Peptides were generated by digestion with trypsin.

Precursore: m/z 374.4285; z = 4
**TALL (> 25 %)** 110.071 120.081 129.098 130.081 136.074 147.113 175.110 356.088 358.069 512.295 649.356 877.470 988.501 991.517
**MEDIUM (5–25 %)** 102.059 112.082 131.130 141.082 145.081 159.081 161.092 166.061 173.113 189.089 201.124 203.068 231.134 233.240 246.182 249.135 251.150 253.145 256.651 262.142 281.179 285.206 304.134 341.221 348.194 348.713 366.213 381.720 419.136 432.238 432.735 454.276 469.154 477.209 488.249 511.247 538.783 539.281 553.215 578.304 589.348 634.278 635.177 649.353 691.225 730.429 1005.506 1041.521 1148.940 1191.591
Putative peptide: TSDDAQDIHHSIR
Reliability: 99%
Chemical formula: C60H95N21O24; Theoretical neutral mass: 1493.6859 Da; Intensity explained: 28%; Cleavages seen: 8 of 12; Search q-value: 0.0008; Neutral mass: 1493.685 Da; Residues whose order the peaks leave open: T1-S2, H10-R13
Annotated peaks: 512.30 -> y4, 256.65 -> y4^2, 649.35 -> y5, 381.72 -> y6^2, 877.47 -> y7, 1005.51 -> y8, 538.78 -> y9^2, 1191.59 -> y10, 189.09 -> b2, 419.14 -> b4, 988.50 -> y8-NH3, 161.09 -> a2, 110.07 -> imm H, 539.28 -> y9^2 13C